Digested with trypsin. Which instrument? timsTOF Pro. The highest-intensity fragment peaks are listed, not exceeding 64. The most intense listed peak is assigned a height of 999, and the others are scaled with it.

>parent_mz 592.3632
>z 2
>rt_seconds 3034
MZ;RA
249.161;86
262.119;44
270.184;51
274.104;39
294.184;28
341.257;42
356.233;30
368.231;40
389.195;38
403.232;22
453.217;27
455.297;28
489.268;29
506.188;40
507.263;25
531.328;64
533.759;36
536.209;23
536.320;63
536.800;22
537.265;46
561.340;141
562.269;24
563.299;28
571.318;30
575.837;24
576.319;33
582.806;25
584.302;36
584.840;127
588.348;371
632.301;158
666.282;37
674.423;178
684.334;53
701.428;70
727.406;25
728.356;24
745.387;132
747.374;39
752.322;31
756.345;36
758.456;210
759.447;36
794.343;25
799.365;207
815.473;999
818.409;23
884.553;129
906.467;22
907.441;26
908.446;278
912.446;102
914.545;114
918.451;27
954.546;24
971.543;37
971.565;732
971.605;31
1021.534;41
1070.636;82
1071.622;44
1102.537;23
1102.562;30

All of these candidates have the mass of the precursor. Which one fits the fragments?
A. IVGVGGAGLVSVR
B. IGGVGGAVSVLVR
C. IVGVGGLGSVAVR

C

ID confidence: confident, 99%
Ion assignments: 531.33: y5, 588.35: y6, 701.43: y7, 758.46: y8, 815.47: y9, 914.55: y10, 971.57: y11, 1070.64: y12, 270.18: b3, 571.32: y6-NH3, 954.55: y11-NH3